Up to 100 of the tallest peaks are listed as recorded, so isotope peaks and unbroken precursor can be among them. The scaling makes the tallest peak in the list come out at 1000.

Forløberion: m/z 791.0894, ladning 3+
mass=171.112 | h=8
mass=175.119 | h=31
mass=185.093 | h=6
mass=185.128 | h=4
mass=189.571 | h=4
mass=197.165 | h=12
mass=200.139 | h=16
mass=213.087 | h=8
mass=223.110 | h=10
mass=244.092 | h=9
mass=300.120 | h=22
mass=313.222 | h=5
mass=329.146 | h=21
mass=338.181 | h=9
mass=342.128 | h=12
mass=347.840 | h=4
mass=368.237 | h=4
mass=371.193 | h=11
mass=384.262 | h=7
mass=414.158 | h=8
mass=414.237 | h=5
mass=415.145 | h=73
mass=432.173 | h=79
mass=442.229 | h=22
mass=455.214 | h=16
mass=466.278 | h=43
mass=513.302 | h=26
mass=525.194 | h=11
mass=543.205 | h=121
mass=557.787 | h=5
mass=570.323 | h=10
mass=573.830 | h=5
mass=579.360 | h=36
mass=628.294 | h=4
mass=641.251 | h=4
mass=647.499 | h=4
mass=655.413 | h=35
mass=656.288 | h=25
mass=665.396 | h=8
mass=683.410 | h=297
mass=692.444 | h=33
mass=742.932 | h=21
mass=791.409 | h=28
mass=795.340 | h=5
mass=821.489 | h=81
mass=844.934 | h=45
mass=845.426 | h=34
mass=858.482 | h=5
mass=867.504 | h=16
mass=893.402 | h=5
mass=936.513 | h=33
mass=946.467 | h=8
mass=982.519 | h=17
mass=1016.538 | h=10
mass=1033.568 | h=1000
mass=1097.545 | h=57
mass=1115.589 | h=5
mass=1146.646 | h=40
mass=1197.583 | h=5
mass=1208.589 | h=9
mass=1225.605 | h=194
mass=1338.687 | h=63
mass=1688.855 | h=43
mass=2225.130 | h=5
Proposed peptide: KIAAEGIPSDDQIPDELIKYR
Confidence: 99%
Formula: C105H171N27O35
Theoretical neutral mass: 2370.2431 Da
Error: +1.4 ppm
Matched intensity: 88%
Backbone bonds with an ion: 16 of 20
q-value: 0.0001
Protein: NodB homology domain-containing protein (NVIE_016680, A0A060HR03)
Peak identities: 1033.568 y8, 683.410 b7, 1225.605 b12, 543.205 internal PSDDQ, 821.489 y6, 415.145 internal PSDD, 1338.687 b13, 1097.545 b11, 844.934 y14^2, 466.278 y3, 1688.855 y14, 1146.646 y9, 579.360 y4, 655.413 a7, 692.444 y5, 936.513 y7, 175.119 y1, 513.302 b5, 656.288 internal PSDDQI, 300.120 internal PSD, 329.146 internal AAEG, 982.519 b10, 455.214 internal IPDE, 342.128 internal PDE, 371.193 internal AEGI, 570.323 b6, 1016.538 y8-NH3, 338.181 y2, 244.092 internal DQ, 665.396 b7-H2O, 213.087 internal PD, 171.112 internal GI, 384.262 b4, 185.093 internal PS, 313.222 b3, 573.830 y9^2, 2225.130 y20-H2O, 185.128 internal IA

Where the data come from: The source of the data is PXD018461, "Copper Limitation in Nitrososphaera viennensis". This one is from Nitrososphaera viennensis EN76. Conditions of this sample: strain: EN76; material: cells; treatment: copper limitation (TETA chelator); time: 13 days; extract: TRIzol protein extract. Proteolytic enzyme: trypsin. Spectra were acquired on Q Exactive Plus. Multiply charged fragments may be listed at their singly charged m/z, since the data were charge-deconvoluted.